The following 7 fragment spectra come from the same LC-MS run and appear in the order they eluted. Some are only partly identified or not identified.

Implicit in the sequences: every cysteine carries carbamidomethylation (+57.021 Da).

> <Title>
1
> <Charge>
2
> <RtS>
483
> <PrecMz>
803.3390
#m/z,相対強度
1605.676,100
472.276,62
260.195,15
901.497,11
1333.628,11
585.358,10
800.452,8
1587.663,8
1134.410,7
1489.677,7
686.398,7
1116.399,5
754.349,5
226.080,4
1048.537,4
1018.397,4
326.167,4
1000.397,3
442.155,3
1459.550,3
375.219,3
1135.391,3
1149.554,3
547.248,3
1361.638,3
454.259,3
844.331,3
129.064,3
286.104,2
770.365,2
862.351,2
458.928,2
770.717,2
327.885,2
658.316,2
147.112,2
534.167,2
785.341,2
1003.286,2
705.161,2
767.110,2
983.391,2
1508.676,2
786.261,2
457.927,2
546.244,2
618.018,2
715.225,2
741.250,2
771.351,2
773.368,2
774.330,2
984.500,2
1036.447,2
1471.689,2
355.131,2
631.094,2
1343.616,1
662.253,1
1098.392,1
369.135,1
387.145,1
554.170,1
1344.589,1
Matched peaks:
ion	m/z
y1	147.112
y2	260.195
y3	375.219
y4-H2O	454.259
y4	472.276
y5	585.358
y6	686.398
p-H3PO4^2	754.349
y7	800.452
y8	901.497
y9	1048.537
b10-H2O	1116.399
b10	1134.410
y12-H3PO4	1333.628
y11	1344.589
b13	1459.550
p	1605.676
Ranked matches:
- SSSDT[+79.9663]M[+15.9949]TNTLPDLK, 50%
- SSS[+79.9663]DTM[+15.9949]TNTLPDLK, 30%
- SS[+79.9663]SDTM[+15.9949]TNTLPDLK, 10%
- S[+79.9663]SSDTM[+15.9949]TNTLPDLK, 10%

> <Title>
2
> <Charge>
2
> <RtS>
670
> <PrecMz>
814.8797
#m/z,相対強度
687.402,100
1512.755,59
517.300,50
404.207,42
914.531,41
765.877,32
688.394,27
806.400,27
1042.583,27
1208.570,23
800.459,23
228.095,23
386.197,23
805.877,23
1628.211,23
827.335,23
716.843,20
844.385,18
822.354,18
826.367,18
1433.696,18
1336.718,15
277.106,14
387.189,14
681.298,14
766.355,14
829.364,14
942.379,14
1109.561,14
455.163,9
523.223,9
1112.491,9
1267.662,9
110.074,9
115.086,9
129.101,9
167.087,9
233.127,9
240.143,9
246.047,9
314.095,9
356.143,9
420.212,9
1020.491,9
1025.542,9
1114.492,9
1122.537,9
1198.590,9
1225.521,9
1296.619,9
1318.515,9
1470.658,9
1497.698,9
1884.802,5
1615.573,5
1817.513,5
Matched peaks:
ion	m/z
y1-H2O	129.101
b3-H2O	228.095
y3-H2O	386.197
y3-NH3	387.189
y3	404.207
y4	517.300
y6	687.402
p-H3PO4^2	765.877
p-H2O^2	805.877
b9-H3PO4	844.385
y8	914.531
y9	1042.583
y11	1296.619
y13	1470.658
Ranked matches:
- GTSSS[+79.9663]SQNIGLLQEK, 65%
- GTSSSS[+79.9663]QNIGLLQEK, 25%
- GTSS[+79.9663]SSQNIGLLQEK, 5%

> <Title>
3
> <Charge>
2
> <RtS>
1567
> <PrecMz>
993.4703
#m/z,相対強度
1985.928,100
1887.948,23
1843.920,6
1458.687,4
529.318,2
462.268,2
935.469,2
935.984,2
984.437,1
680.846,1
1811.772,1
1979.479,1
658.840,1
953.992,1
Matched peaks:
ion	m/z
y4	529.318
y12-H3PO4^2	680.846
y12	1458.687
p	1985.928
Ranked matches:
- GVEIEPYSSLNTS[+79.9663]PTRR, 40%
- GVEIEPYSS[+79.9663]LNTSPTRR, 5%
- GVEIEPYS[+79.9663]SLNTSPTRR, 5%
- GVEIEPYSSLNT[+79.9663]SPTRR, 5%

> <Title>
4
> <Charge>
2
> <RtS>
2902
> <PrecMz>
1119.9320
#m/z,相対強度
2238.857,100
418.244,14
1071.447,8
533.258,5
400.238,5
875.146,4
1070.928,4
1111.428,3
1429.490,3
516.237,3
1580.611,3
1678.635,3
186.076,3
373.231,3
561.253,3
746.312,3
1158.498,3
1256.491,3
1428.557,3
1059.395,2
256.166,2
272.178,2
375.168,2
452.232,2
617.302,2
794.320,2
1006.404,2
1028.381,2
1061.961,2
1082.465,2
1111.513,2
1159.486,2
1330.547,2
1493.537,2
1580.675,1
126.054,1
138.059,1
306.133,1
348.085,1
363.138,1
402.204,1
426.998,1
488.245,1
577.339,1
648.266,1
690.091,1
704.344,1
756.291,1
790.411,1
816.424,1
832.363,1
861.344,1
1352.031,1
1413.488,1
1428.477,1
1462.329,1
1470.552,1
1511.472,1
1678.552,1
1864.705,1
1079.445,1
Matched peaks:
ion	m/z
y2	272.178
b3	375.168
y4	488.245
a4	533.258
b4	561.253
y5	617.302
b6-NH3	794.320
y7	861.344
y8	1028.381
p-H3PO4^2	1070.928
b9	1082.465
p-NH3^2	1111.428
y10-H3PO4	1158.498
y10	1256.491
y12-H3PO4	1330.547
b12	1493.537
y14-H3PO4	1580.611
y14	1678.635
y15	1864.705
p	2238.857
Ranked matches:
- LNM[+15.9949]WSYGDVES[+79.9663]DEEDTPR, 85%
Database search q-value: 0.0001

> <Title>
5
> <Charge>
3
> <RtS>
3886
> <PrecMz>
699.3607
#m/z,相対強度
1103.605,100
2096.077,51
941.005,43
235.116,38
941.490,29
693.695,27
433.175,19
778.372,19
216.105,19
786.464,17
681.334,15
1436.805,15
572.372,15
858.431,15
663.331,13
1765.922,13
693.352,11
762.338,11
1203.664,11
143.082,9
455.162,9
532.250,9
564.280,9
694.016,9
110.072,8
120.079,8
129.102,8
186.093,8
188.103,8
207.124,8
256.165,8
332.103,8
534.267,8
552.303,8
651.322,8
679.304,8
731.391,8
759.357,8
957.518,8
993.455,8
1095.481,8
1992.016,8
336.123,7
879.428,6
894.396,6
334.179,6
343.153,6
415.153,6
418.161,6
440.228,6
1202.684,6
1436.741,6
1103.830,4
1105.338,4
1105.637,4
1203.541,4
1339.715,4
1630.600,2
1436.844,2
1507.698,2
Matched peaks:
ion	m/z
immonium H	110.072
y1-H2O	129.102
a2	188.103
int. GVV	256.165
b4	418.161
y11^2	552.303
y6	572.372
int. PHVPGY	651.322
p-H2O^3	693.352
p-NH3^3	693.695
y8	786.464
b8	894.396
y18^2	941.005
b9	993.455
y11	1103.605
y12	1202.684
y13	1339.715
y14	1436.805
b14-NH3	1507.698
y17	1765.922
Ranked matches:
- NTDSELPHVPGYDVAGVVVK, 90%
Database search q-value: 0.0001

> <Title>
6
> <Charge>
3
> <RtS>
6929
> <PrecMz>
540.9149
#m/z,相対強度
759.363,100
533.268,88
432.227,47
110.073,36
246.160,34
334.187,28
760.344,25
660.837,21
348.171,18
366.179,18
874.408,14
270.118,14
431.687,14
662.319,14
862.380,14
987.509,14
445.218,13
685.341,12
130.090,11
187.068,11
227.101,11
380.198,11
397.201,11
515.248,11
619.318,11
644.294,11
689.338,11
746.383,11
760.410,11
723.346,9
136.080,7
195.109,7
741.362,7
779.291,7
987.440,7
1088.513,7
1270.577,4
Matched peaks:
ion	m/z
immonium H	110.073
y2	246.160
int. HID	366.179
b7^2	431.687
y4	432.227
y5-H2O	515.248
y5	533.268
y11^2	619.318
y6-H2O	644.294
y12-H3PO4^2	660.837
y6	662.319
y7-H2O	741.362
y7	759.363
y13^2	760.344
b7	862.380
y8	874.408
Ranked matches:
- TTT[+79.9663]IHIDPETGEAR, 90%

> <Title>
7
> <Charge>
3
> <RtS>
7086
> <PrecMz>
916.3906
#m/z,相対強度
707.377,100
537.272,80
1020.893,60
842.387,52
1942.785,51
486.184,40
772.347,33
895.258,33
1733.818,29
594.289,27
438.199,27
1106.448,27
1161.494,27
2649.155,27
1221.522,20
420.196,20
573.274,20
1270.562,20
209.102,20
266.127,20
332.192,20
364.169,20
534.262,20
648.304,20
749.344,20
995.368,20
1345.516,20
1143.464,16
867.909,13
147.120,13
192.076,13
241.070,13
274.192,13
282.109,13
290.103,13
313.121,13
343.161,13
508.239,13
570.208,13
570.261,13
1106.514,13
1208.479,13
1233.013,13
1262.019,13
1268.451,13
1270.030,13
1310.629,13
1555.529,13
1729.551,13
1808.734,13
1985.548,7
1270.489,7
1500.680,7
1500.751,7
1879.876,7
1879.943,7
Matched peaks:
ion	m/z
b2	209.102
b3	266.127
y4	332.192
b5-H2O	420.196
b5	438.199
y6	534.262
b6	537.272
y12-H3PO4^2	570.261
b7	594.289
y7	648.304
b8	707.377
y9	842.387
y20^2	1020.893
b24^2	1208.479
y25-NH3^2	1233.013
y26^2	1270.030
y20-H3PO4	1942.785
Ranked matches:
- AHGTAVGLPSDADM[+15.9949]GNS[+79.9663]EVGHNAMGAGK, 80%
- AHGTAVGLPS[+79.9663]DADM[+15.9949]GNSEVGHNAMGAGK, 10%

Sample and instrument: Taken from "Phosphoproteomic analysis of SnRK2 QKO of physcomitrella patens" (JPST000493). Sample details: organism: Physcomitrella patens. Protein digestion was performed with trypsin. Spectra were acquired on TripleTOF 5600.